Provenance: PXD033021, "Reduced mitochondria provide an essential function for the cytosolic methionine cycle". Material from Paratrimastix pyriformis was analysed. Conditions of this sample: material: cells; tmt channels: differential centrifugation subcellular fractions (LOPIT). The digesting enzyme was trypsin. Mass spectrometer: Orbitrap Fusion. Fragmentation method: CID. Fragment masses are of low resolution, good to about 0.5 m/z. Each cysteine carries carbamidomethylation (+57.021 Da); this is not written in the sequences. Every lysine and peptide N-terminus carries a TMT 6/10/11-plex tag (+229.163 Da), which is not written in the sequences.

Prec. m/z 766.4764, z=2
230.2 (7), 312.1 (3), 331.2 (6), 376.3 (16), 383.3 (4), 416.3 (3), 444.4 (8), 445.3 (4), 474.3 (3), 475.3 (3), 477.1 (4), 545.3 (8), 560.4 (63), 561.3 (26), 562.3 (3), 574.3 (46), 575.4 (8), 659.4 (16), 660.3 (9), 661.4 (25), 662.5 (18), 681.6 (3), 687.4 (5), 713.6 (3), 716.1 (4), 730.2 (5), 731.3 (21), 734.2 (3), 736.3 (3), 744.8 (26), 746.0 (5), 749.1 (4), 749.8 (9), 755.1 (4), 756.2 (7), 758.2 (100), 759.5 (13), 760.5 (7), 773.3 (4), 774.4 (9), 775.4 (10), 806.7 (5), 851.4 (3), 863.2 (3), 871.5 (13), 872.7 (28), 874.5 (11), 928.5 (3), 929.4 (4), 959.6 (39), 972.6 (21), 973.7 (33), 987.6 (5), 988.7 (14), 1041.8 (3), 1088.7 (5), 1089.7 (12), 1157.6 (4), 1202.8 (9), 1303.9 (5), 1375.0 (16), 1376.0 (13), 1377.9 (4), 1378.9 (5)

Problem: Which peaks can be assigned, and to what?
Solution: [(331.2, "b1"), (376.3, "y1"), (416.3, "a2"), (444.4, "b2"), (545.3, "b3"), (560.4, "y3"), (561.3, "y3 iso1"), (659.4, "b4"), (661.4, "y4"), (774.4, "y5"), (871.5, "b6"), (972.6, "b7"), (987.6, "y7"), (1088.7, "y8")]

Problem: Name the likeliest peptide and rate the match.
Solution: TITNVLTPSK
Confidence in the match: firm

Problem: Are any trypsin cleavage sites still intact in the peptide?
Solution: None.

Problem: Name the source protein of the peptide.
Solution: Rho-related protein rac1A (PAPYR_7226, A0ABQ8UJ44), residues 201 to 210.